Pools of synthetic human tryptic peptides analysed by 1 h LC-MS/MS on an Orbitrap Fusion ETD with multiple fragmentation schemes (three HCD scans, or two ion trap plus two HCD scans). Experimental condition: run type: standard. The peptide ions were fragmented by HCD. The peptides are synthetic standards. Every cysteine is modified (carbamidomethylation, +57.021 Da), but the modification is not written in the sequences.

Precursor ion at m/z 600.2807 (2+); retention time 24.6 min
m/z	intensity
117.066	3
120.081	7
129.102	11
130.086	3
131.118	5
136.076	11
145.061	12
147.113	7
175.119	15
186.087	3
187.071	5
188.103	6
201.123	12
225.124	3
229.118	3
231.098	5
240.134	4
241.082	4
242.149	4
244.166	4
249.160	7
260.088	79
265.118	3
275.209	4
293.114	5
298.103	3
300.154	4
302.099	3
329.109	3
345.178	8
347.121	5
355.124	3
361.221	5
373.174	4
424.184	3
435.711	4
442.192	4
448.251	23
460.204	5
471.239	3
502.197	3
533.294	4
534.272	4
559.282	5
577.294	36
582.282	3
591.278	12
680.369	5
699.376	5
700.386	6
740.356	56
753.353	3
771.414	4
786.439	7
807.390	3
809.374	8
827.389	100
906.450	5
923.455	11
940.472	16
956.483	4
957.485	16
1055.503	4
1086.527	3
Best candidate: SGDLSYESSVR 0.99
Mods: none
Chemical formula: C49H78N14O21
Calculated monoisotopic mass: 1198.5466 Da
Error: +0.2 ppm
Share of listed intensity explained: 70%
Cleavages seen: 8 of 10
Order not fixed by the main ion series: S1-G2, S9-V10
Ion assignments:
| m/z | ion |
|---|---|
| 117.066 | a2 |
| 136.076 | imm Y |
| 145.061 | b2 |
| 175.119 | y1 |
| 201.123 | int(LS) |
| 229.118 | int(DL) |
| 260.088 | b3 |
| 265.118 | int(YE-CO) |
| 293.114 | int(YE) |
| 345.178 | a4 |
| 361.221 | y3 |
| 373.174 | b4 |
| 442.192 | b5-H2O |
| 448.251 | y4 |
| 460.204 | b5 |
| 559.282 | y5-H2O |
| 577.294 | y5 |
| 591.278 | precursor-H2O²⁺ |
| 740.356 | y6 |
| 809.374 | y7-H2O |
| 827.389 | y7 |
| 923.455 | y8-NH3 |
| 940.472 | y8 |
| 1055.503 | y9 |